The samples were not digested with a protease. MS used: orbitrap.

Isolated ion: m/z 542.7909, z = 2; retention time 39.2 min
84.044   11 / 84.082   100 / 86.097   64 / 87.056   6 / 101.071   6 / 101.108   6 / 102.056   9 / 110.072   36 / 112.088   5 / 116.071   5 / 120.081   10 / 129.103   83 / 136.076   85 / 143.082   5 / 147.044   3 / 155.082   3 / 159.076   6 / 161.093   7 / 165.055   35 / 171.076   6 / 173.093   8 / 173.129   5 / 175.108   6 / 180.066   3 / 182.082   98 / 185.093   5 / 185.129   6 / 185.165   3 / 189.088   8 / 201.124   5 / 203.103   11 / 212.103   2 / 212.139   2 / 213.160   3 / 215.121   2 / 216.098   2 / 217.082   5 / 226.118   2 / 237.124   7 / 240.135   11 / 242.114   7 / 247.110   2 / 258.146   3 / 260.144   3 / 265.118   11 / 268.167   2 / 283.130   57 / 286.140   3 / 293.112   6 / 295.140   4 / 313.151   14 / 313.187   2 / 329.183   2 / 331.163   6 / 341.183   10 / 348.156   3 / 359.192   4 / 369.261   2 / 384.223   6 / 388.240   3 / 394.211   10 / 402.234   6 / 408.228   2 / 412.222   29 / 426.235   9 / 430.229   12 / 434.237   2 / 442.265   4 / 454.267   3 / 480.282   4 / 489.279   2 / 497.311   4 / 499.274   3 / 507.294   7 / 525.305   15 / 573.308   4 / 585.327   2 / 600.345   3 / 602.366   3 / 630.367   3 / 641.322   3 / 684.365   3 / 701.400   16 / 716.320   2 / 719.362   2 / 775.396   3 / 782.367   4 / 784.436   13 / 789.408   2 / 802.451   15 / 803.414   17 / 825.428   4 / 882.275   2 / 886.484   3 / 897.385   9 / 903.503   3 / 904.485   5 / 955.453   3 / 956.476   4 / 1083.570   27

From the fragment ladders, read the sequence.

Precursor record: m/z 542.7909 | charge 2+ | neutral mass 1083.567 Da.

y ions in order from the C-terminus, measured from water plus a proton (19.018):
y1 182.082: +163.064 = Y
y2 283.130: +101.048 = T
y ion 825.428: +542.298 = residues not identified by this step
y ion 956.476: +131.048 = M
Step from the final y ion to the whole peptide (MH+): 128.10 = K

Beginning at a proton (1.007), read the b ions from the N-terminus:
b2 260.144: +259.137 = a mass that would fit K + M
b3 388.240: +128.096 = K
b5 630.367: +242.127 = a mass that would fit E + L/I, or K + N
b6 701.400: +71.033 = A
b7 802.451: +101.051 = T
b8 903.503: +101.052 = T
Gap from the last b ion to MH+ - H2O: 163.06 = Y

Sequence with mass gaps: KMK[242.127 Da]ATTY.

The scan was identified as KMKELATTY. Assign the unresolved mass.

242.127 = EL (calculated 242.127)
The peptide's calculated mass is 1083.563 Da.

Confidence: very high
Peak labels: {"84.044": "Imm-E-18", "84.082": "Imm-K-17", "86.097": "Imm-L/I", "101.108": "a1", "102.056": "Imm-E", "136.076": "Imm-Y", "182.082": "y1", "260.144": "b2", "265.118": "y2-18", "283.130": "y2", "388.240": "b3", "442.265": "internal KELA", "499.274": "b4-18", "630.367": "b5", "701.400": "b6", "784.436": "b7-18", "802.451": "b7", "825.428": "y7", "886.484": "b8-17", "903.503": "b8", "956.476": "y8"}